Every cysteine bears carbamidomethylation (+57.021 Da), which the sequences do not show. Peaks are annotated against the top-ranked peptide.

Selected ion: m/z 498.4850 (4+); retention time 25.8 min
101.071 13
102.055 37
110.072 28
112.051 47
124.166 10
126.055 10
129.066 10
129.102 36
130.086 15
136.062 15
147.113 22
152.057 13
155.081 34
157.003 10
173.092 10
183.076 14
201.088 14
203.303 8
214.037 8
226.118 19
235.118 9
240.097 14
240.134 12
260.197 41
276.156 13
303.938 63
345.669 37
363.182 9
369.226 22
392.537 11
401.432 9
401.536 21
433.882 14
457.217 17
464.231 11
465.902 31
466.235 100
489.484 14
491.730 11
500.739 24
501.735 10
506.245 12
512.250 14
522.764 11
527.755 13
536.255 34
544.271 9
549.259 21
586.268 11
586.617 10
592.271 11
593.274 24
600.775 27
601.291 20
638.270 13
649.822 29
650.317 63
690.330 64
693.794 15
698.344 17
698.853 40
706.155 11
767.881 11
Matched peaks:
ion	m/z
y1 +K	147.113
y2 +E	276.156
y4 +TE	506.245
y5 +S	593.274
y6 +P	690.330
y6++	345.669
b8++	500.739
b9++ +A	536.255
b10++ +E	600.775
y1-H2O	129.102
y1-NH3	130.086
b6-NH3++	363.182
b8-H2O++	491.730
b10-NH3++	592.271
immonium Q	101.071
immonium E	102.055
Proposed peptide: KREQEAEEAETPSTEEK, 99%
Molecular formula: C80H131N23O36; Monoisotopic mass: 1989.9127 Da; Precursor mass error: -0.9 ppm; Explained intensity: 29%; Taxon: Mus musculus; Observed mass: 1989.911 Da; Order not fixed by the main ion series: K1-E8, T14-E15

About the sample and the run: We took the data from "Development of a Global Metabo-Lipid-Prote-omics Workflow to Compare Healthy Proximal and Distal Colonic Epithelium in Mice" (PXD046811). Species sampled: Mus musculus. Sample details: genotype: wild type; health: healthy. Proteolysis was carried out with trypsin. Acquired on Q Exactive HF-X with HCD.